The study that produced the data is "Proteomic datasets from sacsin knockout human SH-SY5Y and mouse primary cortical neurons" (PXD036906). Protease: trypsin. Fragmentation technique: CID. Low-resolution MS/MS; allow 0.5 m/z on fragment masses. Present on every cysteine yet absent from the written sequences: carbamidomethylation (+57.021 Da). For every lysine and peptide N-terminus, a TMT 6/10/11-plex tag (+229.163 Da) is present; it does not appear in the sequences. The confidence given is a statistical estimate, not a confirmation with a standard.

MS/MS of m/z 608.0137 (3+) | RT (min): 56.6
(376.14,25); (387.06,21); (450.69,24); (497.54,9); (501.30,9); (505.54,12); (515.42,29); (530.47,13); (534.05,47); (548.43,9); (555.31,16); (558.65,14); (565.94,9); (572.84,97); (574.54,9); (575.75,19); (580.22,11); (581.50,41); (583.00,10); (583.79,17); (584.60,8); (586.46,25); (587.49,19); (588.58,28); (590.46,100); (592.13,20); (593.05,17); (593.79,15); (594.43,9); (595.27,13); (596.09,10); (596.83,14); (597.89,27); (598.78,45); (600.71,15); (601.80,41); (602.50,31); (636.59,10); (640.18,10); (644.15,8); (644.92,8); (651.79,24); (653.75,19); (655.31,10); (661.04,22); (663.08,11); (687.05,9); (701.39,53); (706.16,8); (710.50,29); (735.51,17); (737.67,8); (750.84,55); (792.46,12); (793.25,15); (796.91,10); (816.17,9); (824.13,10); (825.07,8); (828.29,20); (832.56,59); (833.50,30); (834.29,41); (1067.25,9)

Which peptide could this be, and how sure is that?
KSPEESWVVFR, high

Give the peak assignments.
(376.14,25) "?"; (387.06,21) "?"; (450.69,24) "?"; (497.54,9) "?"; (501.30,9) "?"; (505.54,12) "?"; (515.42,29) "b5++"; (530.47,13) "?"; (534.05,47) "?"; (548.43,9) "?"; (555.31,16) "?"; (558.65,14) "?"; (565.94,9) "?"; (572.84,97) "?"; (574.54,9) "?"; (575.75,19) "?"; (580.22,11) "?"; (581.50,41) "?"; (583.00,10) "?"; (583.79,17) "?"; (584.60,8) "?"; (586.46,25) "?"; (587.49,19) "?"; (588.58,28) "?"; (590.46,100) "?"; (592.13,20) "?"; (593.05,17) "?"; (593.79,15) "?"; (594.43,9) "?"; (595.27,13) "?"; (596.09,10) "?"; (596.83,14) "?"; (597.89,27) "?"; (598.78,45) "?"; (600.71,15) "?"; (601.80,41) "?"; (602.50,31) "?"; (636.59,10) "?"; (640.18,10) "?"; (644.15,8) "?"; (644.92,8) "?"; (651.79,24) "b7++"; (653.75,19) "?"; (655.31,10) "?"; (661.04,22) "?"; (663.08,11) "?"; (687.05,9) "?"; (701.39,53) "b8++"; (706.16,8) "?"; (710.50,29) "?"; (735.51,17) "?"; (737.67,8) "?"; (750.84,55) "b9++"; (792.46,12) "?"; (793.25,15) "?"; (796.91,10) "?"; (816.17,9) "?"; (824.13,10) "?"; (825.07,8) "?"; (828.29,20) "?"; (832.56,59) "?"; (833.50,30) "?"; (834.29,41) "?"; (1067.25,9) "?"